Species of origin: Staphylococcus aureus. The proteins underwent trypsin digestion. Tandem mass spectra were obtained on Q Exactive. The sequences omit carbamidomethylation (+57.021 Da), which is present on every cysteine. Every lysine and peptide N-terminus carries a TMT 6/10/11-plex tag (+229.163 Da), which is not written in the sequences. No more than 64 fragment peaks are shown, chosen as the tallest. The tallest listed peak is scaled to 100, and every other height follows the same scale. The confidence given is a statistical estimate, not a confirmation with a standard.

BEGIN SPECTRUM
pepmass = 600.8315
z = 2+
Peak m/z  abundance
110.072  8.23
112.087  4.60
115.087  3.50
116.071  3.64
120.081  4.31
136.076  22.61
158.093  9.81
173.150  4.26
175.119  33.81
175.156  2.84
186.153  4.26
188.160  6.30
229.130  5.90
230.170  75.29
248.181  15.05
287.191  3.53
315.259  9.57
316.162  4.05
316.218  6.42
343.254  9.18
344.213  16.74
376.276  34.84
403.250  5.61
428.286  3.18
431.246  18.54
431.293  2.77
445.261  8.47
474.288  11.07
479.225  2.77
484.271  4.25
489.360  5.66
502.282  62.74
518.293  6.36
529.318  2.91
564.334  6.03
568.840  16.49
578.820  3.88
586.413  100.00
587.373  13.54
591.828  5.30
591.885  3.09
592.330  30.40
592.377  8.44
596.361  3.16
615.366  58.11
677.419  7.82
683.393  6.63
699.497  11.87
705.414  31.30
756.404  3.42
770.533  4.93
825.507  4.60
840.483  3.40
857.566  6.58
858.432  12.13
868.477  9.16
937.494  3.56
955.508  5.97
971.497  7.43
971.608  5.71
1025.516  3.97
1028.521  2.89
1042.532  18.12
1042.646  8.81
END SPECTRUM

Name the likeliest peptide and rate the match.
GGTFLYSAR [0.99]

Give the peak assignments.
112.087 R-NH3 immonium
120.081 F immonium
136.076 Y immonium
158.093 y1-NH3
175.119 y1
229.130 y2-NH3
230.170 intact tag
287.191 b1
316.162 y3-NH3
316.218 a2
344.213 b2
445.261 b3
479.225 y4-NH3
564.334 a4
591.828 precursor-H2O²⁺
592.330 b4
677.419 a5
705.414 b5
756.404 y6
840.483 a6
868.477 b6
937.494 b7-H2O
955.508 b7